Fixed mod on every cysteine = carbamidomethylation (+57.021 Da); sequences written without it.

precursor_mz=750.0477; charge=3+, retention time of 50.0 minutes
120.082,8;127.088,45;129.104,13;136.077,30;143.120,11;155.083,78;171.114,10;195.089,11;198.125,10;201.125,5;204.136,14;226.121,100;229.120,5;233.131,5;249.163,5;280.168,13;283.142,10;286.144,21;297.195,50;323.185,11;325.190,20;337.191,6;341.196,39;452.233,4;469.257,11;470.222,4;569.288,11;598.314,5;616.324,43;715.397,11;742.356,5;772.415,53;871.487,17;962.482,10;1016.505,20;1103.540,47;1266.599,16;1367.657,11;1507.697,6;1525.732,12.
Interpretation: (+42.01)-PAVGIDLGTTYSCVGVFQHGK
Match probability: 90%
Calculated monoisotopic mass: 2247.0994 Da
Mass error: +9.7 ppm
Matched intensity: 35%
Protein: Heat shock cognate 71 kDa protein (HSPA8, P11142)
Organism: Homo sapiens
Order not shown by the fragments: P1-G8, T9-C13, G20-K21
Annotated peaks: imm(F) = 120.082; y1-H2O = 129.104; imm(Y) = 136.077; y2 = 204.136; int(GID) = 286.144; y3-H2O = 323.185; y3 = 341.196; y4-NH3 = 452.233; y4 = 469.257; y5 = 616.324; y6 = 715.397; y13++ = 742.356; y7 = 772.415; y8 = 871.487

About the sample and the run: The specimen is from Homo sapiens. Fragmentation technique: HCD.